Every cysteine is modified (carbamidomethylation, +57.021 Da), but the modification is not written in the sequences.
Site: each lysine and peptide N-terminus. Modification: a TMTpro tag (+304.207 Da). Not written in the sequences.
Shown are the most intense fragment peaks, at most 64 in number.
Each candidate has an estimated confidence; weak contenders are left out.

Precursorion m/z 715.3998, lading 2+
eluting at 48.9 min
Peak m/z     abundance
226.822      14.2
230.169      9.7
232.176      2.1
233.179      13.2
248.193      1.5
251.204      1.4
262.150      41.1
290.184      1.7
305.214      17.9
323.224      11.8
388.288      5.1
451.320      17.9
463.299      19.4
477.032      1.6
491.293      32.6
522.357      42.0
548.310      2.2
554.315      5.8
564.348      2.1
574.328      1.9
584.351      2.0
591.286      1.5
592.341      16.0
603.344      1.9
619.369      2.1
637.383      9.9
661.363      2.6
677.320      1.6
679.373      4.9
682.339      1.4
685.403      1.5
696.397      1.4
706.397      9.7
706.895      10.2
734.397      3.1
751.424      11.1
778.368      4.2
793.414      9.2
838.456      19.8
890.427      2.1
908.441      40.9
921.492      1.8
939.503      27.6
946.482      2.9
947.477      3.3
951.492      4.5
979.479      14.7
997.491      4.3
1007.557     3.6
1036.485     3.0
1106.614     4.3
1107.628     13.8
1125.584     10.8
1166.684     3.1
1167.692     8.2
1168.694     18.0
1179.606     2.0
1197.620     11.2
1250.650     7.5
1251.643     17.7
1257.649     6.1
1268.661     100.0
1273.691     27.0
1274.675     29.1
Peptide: WTSNDAK (99%)
Elemental formula: C51[13C]14H102N12[15N]4O19; Calculated monoisotopic mass: 1428.7858 Da; Precursor mass error: -0.5 ppm; Share of listed intensity explained: 44%; Cleavages seen: 6 of 6; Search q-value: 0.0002; From protein: HTH cro/C1-type domain-containing protein (Bd1885, Q6MLW8); Position in protein: 169-175; Taxon: Bdellovibrio bacteriovorus; Precursor neutral mass: 1428.785 Da; Order not fixed by the main ion series: none
Assigned peaks: 305.214 is whole tag | 451.320 is y1 | 463.299 is a1 | 491.293 is b1 | 522.357 is y2 | 564.348 is a2 | 574.328 is b2-H2O | 592.341 is b2 | 619.369 is y3-H2O | 637.383 is y3 | 661.363 is b3-H2O | 679.373 is b3 | 706.397 is precursor-H2O²⁺ | 706.895 is precursor-H2O²⁺ isotope | 734.397 is y4-NH3 | 751.424 is y4 | 793.414 is b4 | 838.456 is y5 | 890.427 is b5-H2O | 908.441 is b5 | 921.492 is y6-H2O | 939.503 is y6 | 979.479 is b6

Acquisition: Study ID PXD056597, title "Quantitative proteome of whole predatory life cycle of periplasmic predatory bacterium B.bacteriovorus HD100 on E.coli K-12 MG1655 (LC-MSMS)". The sample comes from Bdellovibrio bacteriovorus HD100. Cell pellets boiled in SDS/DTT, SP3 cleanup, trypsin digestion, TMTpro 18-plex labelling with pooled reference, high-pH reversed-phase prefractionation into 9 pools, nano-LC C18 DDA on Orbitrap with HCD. enzyme=trypsin. Acquisition instrument: Orbitrap Fusion Lumos.